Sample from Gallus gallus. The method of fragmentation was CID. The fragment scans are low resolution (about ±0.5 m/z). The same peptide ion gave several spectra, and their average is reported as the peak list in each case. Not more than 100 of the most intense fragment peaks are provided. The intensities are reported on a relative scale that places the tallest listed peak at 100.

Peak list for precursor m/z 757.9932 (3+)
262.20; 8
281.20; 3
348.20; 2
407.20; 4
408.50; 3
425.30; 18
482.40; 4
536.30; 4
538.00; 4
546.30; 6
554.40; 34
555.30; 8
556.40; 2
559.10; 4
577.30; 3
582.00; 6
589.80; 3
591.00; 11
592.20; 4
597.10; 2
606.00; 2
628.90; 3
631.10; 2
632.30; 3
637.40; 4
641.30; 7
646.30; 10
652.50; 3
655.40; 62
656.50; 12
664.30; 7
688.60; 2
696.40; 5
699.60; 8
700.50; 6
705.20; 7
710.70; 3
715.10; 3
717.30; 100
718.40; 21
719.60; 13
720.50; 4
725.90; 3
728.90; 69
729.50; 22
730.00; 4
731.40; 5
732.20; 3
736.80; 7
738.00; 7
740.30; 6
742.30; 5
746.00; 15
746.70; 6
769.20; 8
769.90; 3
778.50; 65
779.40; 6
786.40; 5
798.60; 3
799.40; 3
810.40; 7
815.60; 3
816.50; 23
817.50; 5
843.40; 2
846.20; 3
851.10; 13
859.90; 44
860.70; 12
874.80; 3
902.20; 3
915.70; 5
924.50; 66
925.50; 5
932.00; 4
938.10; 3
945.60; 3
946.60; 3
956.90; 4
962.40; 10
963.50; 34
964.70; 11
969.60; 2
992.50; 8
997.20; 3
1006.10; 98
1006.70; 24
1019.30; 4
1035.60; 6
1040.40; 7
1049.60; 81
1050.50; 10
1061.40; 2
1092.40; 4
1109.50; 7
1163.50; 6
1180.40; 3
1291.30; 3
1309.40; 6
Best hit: SFEAGHDAFM[Oxidation]AEFVYEYSR
Confidence: near certain, 99%
PTMs: oxidation on M10; Calculated mass: 2270.9579 Da; Intensity explained: 65%; Cleavages seen: 10 of 18; Taxon: Gallus gallus
What each peak is: 262.20 -> y2, 425.30 -> y3, 554.40 -> y4, 591.00 -> b11^2, 646.30 -> b12-H2O^2, 655.40 -> b12^2, 717.30 -> y5, 718.40 -> y5 M+1, 728.90 -> b13^2, 778.50 -> b14^2, 816.50 -> y6, 817.50 -> y6 M+1, 851.10 -> b15-H2O^2, 859.90 -> b15^2, 924.50 -> b16^2, 962.40 -> b9, 963.50 -> y7, 1006.10 -> b17^2, 1049.60 -> b18^2, 1109.50 -> b10, 1163.50 -> y9, 1180.40 -> b11